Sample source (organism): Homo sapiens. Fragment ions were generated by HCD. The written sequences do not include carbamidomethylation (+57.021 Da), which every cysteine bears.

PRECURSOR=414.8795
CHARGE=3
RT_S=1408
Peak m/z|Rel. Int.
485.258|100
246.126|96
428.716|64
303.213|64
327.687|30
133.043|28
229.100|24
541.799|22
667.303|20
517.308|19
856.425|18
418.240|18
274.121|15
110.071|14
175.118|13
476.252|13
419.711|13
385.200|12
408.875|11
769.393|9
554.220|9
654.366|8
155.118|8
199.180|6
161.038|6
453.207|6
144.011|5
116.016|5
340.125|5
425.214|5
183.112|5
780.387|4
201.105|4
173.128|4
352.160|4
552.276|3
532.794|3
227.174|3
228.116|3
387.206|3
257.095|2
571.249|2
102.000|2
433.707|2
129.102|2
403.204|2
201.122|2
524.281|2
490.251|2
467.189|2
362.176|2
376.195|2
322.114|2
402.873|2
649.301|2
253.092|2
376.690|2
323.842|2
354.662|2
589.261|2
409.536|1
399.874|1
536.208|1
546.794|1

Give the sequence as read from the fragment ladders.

The 3+ precursor ion, m/z 414.8795, has neutral mass 1241.617 Da.

Here is the y series, read from the C-terminus and starting from water plus a proton (19.018):
y1 175.118: +156.100 = R
y2 303.213: +128.095 = K
y3 418.240: +115.027 = D
y4 517.308: +99.068 = V
y5 654.366: +137.058 = H
y6 769.393: +115.027 = D
y7 856.425: +87.032 = S
From the end of the y ladder to the whole peptide (MH+): 386.20 = residues left unassigned

b ions: N-terminus first, starting mass one proton (1.007):
b2 274.121: +273.114 = a gap (could be C(+57.02) + L/I, or S + W, in either order)
b3 387.206: +113.085 = L/I
b5 589.261: +202.055 = a gap (could be D + S, in either order)

Together the steps give [273.114]LSDHVDKR, with each open stretch written as its mass. Mass does not tell L from I, so L stands for either.

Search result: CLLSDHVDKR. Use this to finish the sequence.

C(+57.02)L weighs 273.115, for the gap of 273.114.
Whole peptide: calculated 1241.619 Da, measured 1241.617.

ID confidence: firm, 99%
Peak labels:
ion	m/z
immonium H	110.071
a1	133.043
int. LS-CO	173.128
y1	175.118
int. LS-H2O	183.112
int. LL-CO	199.180
int. LS	201.122
int. LL	227.174
a2	246.126
int. DH	253.092
b2	274.121
y2	303.213
int. SDH-H2O	322.114
y8(3+)	323.842
y5(2+)	327.687
int. SDH	340.125
int. DHV	352.160
b6-H2O(2+)	354.662
y6-H2O(2+)	376.195
y6-NH3(2+)	376.690
y6(2+)	385.200
b3	387.206
prec-H2O(3+)	408.875
y3	418.240
y7-H2O(2+)	419.711
y7(2+)	428.716
int. LSDH	453.207
int. DHVD	467.189
y8-H2O(2+)	476.252
y8(2+)	485.258
y4	517.308
y9-H2O(2+)	532.794
y9(2+)	541.799
b5-H2O	571.249
b5	589.261
y5	654.366
y6	769.393
y7	856.425